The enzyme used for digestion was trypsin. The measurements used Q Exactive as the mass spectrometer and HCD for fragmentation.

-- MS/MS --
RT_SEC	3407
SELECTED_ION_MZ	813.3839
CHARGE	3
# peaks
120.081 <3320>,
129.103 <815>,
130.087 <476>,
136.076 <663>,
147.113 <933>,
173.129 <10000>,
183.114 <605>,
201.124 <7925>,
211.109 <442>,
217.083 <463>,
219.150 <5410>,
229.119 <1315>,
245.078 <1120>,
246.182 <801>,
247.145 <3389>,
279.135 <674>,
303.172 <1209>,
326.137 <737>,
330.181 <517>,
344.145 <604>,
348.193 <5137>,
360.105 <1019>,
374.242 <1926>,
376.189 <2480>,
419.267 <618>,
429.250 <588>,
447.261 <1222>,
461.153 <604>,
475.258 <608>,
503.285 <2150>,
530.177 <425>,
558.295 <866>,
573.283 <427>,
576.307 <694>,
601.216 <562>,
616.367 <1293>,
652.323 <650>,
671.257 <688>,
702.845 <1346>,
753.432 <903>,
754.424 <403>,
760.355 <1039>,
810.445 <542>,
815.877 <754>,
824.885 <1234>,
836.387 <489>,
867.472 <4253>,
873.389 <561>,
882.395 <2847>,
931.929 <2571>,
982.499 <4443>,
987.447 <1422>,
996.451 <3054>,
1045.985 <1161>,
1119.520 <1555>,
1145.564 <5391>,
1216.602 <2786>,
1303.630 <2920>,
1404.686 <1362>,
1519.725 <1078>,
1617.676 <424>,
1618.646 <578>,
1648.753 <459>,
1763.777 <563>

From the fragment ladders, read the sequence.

Precursor m/z = 813.3839, charge = 3+, neutral mass = 2437.130 Da.

y series, read from the C-terminus, beginning at water plus a proton (19.018):
y1 147.113: +128.095 = K
y2 246.182: +99.069 = V
y(n) 374.242: +128.060 = a gap consistent with Q, or A + G
y(n) 503.285: +129.043 = E
y(n) 616.367: +113.082 = L/I
y(n) 753.432: +137.065 = H
y(n) 810.445: +57.013 = G
y(n) 867.472: +57.027 = G
y(n) 982.499: +115.027 = D
y(n) 1145.564: +163.065 = Y
y(n) 1216.602: +71.038 = A
y(n) 1303.630: +87.028 = S
y(n) 1404.686: +101.056 = T
y(n) 1519.725: +115.039 = D
y(n) 1648.753: +129.028 = E
y(n) 1763.777: +115.024 = D
Taking the last y ion from MH+ leaves 674.36 = an unread stretch

With a proton (1.007) as the starting point, the b ladder from the N-terminus reads:
b2 201.124: +200.117 = a gap consistent with L/I + S, or T + V
b3 348.193: +147.069 = F
b4 447.261: +99.068 = V
b5 576.307: +129.046 = E

From b 576.307, y 1763.777 and the neutral mass: 99.06 = V

Result: (200.117 Da)FVEVDEDTSAYDGGHLE(128.060 Da)VK, incomplete where a mass is shown. Each L may be isoleucine.

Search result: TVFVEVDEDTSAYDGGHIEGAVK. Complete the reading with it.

Gap 200.117 -> TV (200.116)
Gap 128.060 -> GA (128.059)
Whole peptide: calculated 2437.129 Da, measured 2437.130.

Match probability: 99%
Peak labels: 120.081 [imm F]; 129.103 [y1-H2O]; 130.087 [y1-NH3]; 136.076 [imm Y]; 147.113 [y1]; 173.129 [a2]; 183.114 [b2-H2O]; 201.124 [b2]; 211.109 [VE-H2O internal]; 217.083 [DT internal]; 219.150 [VF-CO internal]; 229.119 [VE internal]; 245.078 [DE internal]; 246.182 [y2]; 247.145 [VF internal]; 326.137 [EVD-H2O internal]; 330.181 [b3-H2O]; 344.145 [EVD internal]; 348.193 [b3]; 360.105 [DED internal]; 374.242 [y4]; 376.189 [FVE internal]; 419.267 [a4]; 429.250 [b4-H2O]; 447.261 [b4]; 461.153 [DEDT internal]; 475.258 [VFVE internal]; 503.285 [y5]; 558.295 [b5-H2O]; 573.283 [y11^2+]; 576.307 [b5]; 616.367 [y6]; 652.323 [y13^2+]; 702.845 [y14^2+]; 753.432 [y7]; 760.355 [y15^2+]; 810.445 [y8]; 815.877 [y16-H2O^2+]; 824.885 [y16^2+]; 867.472 [y9]; 873.389 [y17-H2O^2+]; 882.395 [y17^2+]; 931.929 [y18^2+]; 982.499 [y10]; 987.447 [y19-H2O^2+]; 996.451 [y19^2+]; 1045.985 [y20^2+]; 1119.520 [y21^2+]; 1145.564 [y11]; 1216.602 [y12]; 1303.630 [y13]; 1404.686 [y14]; 1519.725 [y15]; 1648.753 [y16]; 1763.777 [y17]